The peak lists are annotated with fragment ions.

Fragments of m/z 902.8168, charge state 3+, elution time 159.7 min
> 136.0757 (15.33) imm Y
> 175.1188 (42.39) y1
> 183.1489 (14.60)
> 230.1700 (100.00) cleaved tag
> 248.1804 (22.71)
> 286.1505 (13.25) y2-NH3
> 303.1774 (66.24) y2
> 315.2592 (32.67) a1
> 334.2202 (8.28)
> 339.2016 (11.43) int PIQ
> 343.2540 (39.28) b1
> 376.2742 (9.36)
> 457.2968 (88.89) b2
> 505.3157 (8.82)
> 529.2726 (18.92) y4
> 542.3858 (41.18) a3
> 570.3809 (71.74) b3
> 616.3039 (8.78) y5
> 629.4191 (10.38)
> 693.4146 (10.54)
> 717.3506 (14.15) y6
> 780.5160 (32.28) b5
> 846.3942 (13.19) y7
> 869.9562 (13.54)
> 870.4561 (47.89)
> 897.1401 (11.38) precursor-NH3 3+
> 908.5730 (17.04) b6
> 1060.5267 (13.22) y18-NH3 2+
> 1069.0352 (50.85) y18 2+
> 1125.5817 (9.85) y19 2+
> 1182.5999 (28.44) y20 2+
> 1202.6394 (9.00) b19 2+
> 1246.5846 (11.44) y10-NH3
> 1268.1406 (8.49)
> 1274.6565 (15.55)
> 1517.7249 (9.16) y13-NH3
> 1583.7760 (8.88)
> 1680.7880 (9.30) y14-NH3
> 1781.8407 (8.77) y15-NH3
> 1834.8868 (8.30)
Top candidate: [+229.1629]-INLPIQTYSALNFRETSPEQR - 99%
Theoretical neutral mass: 2705.4340 Da; Precursor mass error: -2.0 ppm; Intensity explained: 81%; Measured neutral mass: 2705.429 Da; Order taken from the database: P4-I5, T7-R14, P18-E19

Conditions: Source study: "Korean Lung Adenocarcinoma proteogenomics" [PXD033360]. In terms of species, the sample is from Homo sapiens. Conditions of this sample: material: lung tissue; clinical group: never-smoker lung adenocarcinoma without EGFR or ALK alteration; extract: tryptic peptides, high-pH reversed-phase fraction, global proteome; fraction: 18. The digest was prepared with trypsin. Instrument and fragmentation method: Q Exactive, HCD.